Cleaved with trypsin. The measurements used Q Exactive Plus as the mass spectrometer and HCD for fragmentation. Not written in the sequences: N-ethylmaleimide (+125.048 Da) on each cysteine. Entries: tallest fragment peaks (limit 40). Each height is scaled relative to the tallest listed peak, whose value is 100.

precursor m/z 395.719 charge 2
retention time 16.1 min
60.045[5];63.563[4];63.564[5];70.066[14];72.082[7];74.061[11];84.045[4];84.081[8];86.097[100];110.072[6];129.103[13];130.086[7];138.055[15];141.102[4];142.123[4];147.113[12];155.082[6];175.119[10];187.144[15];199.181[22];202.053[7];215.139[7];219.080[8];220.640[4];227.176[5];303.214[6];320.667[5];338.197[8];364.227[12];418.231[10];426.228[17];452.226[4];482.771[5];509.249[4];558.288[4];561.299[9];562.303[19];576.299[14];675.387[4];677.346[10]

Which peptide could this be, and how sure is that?
LTGTPSSK (prob. 95%)

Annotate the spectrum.
60.045 (immonium S), 70.066 (immonium P), 74.061 (immonium T), 84.081 (immonium K-NH3), 86.097 (immonium L/I), 129.103 (y_1-H2O), 130.086 (y_1-NH3), 147.113 (y_1), 187.144 (a_2), 215.139 (b_2), 418.231 (y_4), 558.288 (y_6-H2O), 576.299 (y_6), 677.346 (y_7)